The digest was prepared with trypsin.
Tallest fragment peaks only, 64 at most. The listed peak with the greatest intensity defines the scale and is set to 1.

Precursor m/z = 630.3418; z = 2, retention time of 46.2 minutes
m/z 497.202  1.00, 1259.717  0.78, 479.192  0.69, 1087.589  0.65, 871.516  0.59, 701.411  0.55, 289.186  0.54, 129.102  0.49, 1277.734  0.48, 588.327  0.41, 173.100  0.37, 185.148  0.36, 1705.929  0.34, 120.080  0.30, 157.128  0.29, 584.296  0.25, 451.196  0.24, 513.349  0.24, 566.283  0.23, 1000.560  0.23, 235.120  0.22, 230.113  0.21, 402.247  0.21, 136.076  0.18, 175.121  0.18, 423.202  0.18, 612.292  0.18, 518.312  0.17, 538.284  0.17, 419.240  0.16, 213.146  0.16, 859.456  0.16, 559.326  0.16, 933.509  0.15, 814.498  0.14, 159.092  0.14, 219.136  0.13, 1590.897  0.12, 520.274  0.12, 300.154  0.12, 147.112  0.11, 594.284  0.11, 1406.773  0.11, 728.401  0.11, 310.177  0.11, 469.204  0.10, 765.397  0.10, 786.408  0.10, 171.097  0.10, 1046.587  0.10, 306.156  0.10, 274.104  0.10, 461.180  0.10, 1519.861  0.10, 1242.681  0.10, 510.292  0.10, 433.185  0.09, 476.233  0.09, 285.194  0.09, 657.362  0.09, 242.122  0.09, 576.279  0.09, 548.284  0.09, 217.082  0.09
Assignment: TASEGLLWLNR (99%)
Elemental formula: C56H90N16O17 | Calculated monoisotopic mass: 1258.6670 Da | Precursor error: +1.6 ppm | Cleavages seen: 8 of 10 | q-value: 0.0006 | Precursor neutral mass: 1258.669 Da | Stretches of unproven order: T1-A2, L9-N10
Labelled peaks:
ion	m/z
imm(W)	159.09
y1	175.12
int. SEG	274.10
int. EGL	300.15
y3	402.25
y4	588.33
y5	701.41
y6	814.50
y7	871.52
y8	1000.56
y9	1087.59